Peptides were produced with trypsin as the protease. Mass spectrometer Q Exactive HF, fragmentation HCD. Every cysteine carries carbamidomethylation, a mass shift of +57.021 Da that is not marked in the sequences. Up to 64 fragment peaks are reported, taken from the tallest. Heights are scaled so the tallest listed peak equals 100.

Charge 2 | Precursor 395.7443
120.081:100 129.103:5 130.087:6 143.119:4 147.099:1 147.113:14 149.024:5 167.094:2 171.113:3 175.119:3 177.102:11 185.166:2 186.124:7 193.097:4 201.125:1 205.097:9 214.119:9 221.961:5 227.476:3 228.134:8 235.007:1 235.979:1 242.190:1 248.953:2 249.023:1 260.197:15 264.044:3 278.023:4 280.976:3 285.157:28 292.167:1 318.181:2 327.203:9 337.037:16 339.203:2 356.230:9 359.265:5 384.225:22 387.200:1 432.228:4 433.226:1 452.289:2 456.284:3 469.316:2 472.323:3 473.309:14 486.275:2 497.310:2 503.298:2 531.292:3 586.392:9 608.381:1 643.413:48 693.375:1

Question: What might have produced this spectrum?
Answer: FGINVIK (99%)

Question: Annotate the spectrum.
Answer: 120.08 (immonium F); 129.10 (y1-H2O); 130.09 (y1-NH3); 143.12 (int(GI-CO)); 147.11 (y1); 171.11 (int(GI)); 177.10 (a2); 186.12 (int(NV-CO)); 205.10 (b2); 214.12 (int(NV)); 228.13 (int(IN)); 260.20 (y2); 285.16 (int(GIN)); 318.18 (b3); 327.20 (int(INV)); 359.27 (y3); 384.23 (int(GINV)); 432.23 (b4); 456.28 (y4-NH3); 473.31 (y4); 503.30 (a5); 531.29 (b5); 586.39 (y5); 643.41 (y6)

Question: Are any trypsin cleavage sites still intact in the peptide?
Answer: It has none.